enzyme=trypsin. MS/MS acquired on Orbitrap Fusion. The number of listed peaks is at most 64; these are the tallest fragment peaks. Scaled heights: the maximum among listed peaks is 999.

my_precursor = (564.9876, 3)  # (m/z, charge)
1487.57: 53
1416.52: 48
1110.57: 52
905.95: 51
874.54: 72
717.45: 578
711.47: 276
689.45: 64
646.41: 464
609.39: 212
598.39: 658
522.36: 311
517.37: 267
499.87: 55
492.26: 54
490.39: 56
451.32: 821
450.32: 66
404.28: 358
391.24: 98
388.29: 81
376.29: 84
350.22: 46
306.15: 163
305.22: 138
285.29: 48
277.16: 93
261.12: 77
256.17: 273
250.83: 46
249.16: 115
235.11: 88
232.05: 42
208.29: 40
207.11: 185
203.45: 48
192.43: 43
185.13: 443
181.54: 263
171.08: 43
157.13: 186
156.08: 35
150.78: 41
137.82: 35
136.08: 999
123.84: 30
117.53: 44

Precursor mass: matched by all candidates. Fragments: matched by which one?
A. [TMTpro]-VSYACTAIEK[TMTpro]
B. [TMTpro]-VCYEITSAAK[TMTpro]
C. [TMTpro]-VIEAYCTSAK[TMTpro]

Chosen: C ([TMTpro]-VIEAYCTSAK[TMTpro]).

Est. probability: 99%
Labelled peaks: 136.08 is Y immonium, 207.11 is AY-CO internal, 235.11 is AY internal, 305.22 is intact tag, 376.29 is a(1), 404.28 is b(1), 451.32 is y(1), 517.37 is b(2), 522.36 is y(2), 609.39 is y(3), 646.41 is b(3), 689.45 is a(4), 717.45 is b(4)